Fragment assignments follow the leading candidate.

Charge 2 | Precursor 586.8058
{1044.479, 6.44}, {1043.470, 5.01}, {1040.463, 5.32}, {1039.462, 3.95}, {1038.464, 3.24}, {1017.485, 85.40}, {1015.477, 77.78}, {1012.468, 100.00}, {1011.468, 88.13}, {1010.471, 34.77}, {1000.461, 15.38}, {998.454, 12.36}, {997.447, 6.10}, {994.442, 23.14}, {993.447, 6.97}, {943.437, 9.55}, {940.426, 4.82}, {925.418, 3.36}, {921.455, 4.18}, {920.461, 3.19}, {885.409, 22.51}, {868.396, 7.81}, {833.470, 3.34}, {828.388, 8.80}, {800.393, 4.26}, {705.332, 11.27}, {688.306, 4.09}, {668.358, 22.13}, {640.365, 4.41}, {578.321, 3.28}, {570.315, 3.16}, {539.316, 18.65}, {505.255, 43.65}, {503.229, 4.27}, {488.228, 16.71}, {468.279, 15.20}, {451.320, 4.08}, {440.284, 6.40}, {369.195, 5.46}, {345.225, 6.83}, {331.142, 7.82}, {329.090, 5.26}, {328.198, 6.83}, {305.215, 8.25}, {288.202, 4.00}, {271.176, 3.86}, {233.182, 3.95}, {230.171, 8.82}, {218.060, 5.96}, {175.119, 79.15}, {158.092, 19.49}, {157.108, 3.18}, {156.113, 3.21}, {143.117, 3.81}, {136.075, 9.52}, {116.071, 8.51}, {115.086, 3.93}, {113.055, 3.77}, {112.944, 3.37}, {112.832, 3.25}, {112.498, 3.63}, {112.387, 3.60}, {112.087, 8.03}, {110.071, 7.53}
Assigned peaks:
mz,ion
175.119,y1
288.202,y2
345.225,y3
505.255,y4
705.332,y6
468.279,b1
539.316,b2
668.358,b3
828.388,b4
885.409,b5
157.108,y1-H2O
158.092,y1-NH3
271.176,y2-NH3
328.198,y3-NH3
488.228,y4-NH3
688.306,y6-NH3
440.284,a1
640.365,a3
800.393,a4
331.142,internal C(+57.02)GL
112.087,immonium R-NH3
136.075,immonium Y
305.215,cleaved tag
Putative peptide: (+304.21)-YAEC(+57.02)GLR
Confidence in the match: 99%
PTMs: a TMTpro tag on the N-terminus and carbamidomethylation on C4; Calculated mass: 1171.5980 Da; Explained intensity: 36%; Cleavages seen: 6 of 6

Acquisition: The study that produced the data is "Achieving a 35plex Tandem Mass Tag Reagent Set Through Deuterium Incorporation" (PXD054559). The sample was sourced from Homo sapiens. The proteins had been digested by trypsin. Fragmentation = HCD.